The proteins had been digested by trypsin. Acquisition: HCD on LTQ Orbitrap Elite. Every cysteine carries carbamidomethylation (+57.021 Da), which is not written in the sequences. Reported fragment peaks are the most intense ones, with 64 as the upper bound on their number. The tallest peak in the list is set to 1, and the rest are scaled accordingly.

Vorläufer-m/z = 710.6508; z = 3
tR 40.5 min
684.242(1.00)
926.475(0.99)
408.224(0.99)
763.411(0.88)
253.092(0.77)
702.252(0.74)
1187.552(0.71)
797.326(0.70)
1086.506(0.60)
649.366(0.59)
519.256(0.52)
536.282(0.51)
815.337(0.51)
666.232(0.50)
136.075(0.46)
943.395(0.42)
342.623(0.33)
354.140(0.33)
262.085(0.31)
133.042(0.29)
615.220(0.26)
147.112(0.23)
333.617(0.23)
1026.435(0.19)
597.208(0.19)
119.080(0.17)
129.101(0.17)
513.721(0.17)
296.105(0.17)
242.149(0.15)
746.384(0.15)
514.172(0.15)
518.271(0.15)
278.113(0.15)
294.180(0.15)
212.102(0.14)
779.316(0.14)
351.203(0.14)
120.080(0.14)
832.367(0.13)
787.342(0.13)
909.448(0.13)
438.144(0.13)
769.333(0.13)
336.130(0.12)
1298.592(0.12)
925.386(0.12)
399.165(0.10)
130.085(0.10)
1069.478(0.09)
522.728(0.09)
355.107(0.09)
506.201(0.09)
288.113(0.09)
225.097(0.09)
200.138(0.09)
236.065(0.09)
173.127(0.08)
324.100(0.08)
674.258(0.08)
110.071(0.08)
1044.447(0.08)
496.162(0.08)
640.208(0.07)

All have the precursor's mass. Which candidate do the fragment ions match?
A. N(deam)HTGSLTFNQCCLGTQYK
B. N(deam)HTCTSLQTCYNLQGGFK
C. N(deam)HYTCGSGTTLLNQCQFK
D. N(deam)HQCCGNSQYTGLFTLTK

The peptide is N(deam)HTCTSLQTCYNLQGGFK (B). Compare the matched b and y ions: 3 for A, 19 for B, 3 for C and 2 for D.

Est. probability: 0.98
Ion assignments: 110.071 [imm. H], 120.080 [imm. F], 129.101 [y1-H2O], 130.085 [y1-NH3], 133.042 [imm. C(cam)], 136.075 [imm. Y], 147.112 [y1], 225.097 [a2], 236.065 [b2-NH3], 242.149 [int. LQ], 253.092 [b2], 262.085 [int. TC], 278.113 [int. YN], 294.180 [y2], 296.105 [int. CY-CO], 324.100 [int. CY], 336.130 [b3-H2O], 342.623 [b6-H2O(2+)], 351.203 [y3], 354.140 [b3], 399.165 [b7-H2O(2+)], 408.224 [y4], 438.144 [int. CYN], 496.162 [b4-H2O], 513.721 [b9-H2O(2+)], 514.172 [b4], 519.256 [y5-NH3], 522.728 [b9(2+)], 536.282 [y5], 597.208 [b5-H2O], 615.220 [b5], 649.366 [y6], 674.258 [a6], 684.242 [b6-H2O], 702.252 [b6], 746.384 [y7-NH3], 763.411 [y7], 787.342 [a7], 797.326 [b7-H2O], 815.337 [b7], 909.448 [y8-NH3], 925.386 [b8-H2O], 926.475 [y8], 943.395 [b8], 1026.435 [b9-H2O], 1044.447 [b9], 1069.478 [y9-NH3], 1086.506 [y9], 1187.552 [y10], 1298.592 [y11-NH3]